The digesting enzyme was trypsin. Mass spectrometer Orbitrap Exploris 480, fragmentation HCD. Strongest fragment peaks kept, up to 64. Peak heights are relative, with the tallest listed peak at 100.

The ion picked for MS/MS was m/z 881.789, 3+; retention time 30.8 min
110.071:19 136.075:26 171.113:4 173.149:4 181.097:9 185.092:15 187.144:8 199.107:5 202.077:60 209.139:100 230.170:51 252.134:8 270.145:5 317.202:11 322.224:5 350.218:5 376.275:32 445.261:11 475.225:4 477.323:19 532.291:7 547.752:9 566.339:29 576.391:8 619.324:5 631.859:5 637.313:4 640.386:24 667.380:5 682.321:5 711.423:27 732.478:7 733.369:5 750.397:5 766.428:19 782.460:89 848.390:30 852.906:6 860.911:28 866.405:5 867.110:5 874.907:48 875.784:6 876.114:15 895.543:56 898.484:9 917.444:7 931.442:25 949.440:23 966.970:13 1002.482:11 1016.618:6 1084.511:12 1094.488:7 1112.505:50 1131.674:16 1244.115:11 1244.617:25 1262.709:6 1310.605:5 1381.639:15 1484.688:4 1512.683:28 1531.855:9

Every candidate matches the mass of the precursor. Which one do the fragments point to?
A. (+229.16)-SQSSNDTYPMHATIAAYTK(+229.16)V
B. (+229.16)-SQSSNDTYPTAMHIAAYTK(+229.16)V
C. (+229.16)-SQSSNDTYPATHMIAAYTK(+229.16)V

(+229.16)-SQSSNDTYPTAMHIAAYTK(+229.16)V, labeled B.

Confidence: 0.99
Peak annotations: whole tag = 230.170; b8+ = 1112.505; b6+ = 848.390; y8++ = 566.339; b12+ = 1512.683; immonium Y = 136.075; b7+ = 949.440; y12++ = 766.428; immonium H = 110.071; y8+ = 1131.674; b11+ = 1381.639; precursor-NH3+++ = 876.114; a8+ = 1084.511; b1+ = 317.202; b2+ = 445.261; y12+ = 1531.855; y14++ = 898.484; internal-PTA-H2O = 252.134; y3+ = 576.391; b15++ = 917.444; b3+ = 532.291; b8-H2O+ = 1094.488; precursor-H2O+++ = 875.784; y9+ = 1262.709; y10++ = 667.380; b10+ = 1310.605; b5+ = 733.369; b4+ = 619.324; internal-PTA = 270.145; y9++ = 631.859; a12+ = 1484.688